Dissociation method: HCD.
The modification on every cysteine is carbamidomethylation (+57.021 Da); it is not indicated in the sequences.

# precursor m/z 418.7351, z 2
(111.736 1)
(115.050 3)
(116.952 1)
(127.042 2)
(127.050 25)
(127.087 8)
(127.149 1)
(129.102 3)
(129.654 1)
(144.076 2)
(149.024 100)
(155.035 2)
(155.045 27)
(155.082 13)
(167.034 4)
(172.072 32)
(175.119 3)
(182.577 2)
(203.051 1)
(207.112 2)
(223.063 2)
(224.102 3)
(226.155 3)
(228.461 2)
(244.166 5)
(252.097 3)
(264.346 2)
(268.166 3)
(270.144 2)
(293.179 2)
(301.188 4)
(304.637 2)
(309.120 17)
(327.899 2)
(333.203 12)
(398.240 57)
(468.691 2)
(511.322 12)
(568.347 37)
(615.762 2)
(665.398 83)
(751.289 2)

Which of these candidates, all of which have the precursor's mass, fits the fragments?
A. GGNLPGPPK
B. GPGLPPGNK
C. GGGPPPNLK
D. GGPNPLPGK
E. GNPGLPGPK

Select E (GNPGLPGPK).

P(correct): 99%
Annotated peaks:
* 127.087 = internal PG-CO
* 129.102 = y1-H2O
* 144.076 = a2
* 155.045 = b2-NH3
* 155.082 = internal PG
* 172.072 = b2
* 226.155 = y2-H2O
* 244.166 = y2
* 252.097 = b3-NH3
* 268.166 = internal PGL
* 301.188 = y3
* 309.120 = b4-NH3
* 333.203 = y7++
* 398.240 = y4
* 511.322 = y5
* 568.347 = y6
* 665.398 = y7